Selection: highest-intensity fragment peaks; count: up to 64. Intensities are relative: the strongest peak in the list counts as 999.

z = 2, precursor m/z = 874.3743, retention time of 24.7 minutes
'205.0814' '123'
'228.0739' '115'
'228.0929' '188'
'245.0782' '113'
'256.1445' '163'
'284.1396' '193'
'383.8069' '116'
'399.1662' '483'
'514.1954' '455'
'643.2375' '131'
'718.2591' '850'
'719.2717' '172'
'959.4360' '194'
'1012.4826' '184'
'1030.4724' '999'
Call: AKATAASDDGAAPWDDEG
Certainty: 0.60
Close rivals: none close
Fragment matches:
205.0814,y2+
245.0782,internal DE
256.1445,internal PW-CO
284.1396,internal PW
399.1662,internal PWD
514.1954,internal PWDD
643.2375,internal PWDDE
718.2591,y6+
959.4360,b11+
1012.4826,b12-H2O+
1030.4724,b12+

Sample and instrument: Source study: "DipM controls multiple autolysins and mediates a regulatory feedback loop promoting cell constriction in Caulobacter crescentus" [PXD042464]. Sample organism: Caulobacter vibrioides. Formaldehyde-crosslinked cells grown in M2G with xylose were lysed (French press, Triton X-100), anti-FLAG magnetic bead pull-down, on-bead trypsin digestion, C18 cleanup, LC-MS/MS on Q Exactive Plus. Experimental condition: strain: NA1000 derivative; material: cells; extract: anti-FLAG co-immunoprecipitation after formaldehyde crosslinking. Digestion was done with trypsin. Which instrument and fragmentation? Q Exactive Plus and HCD.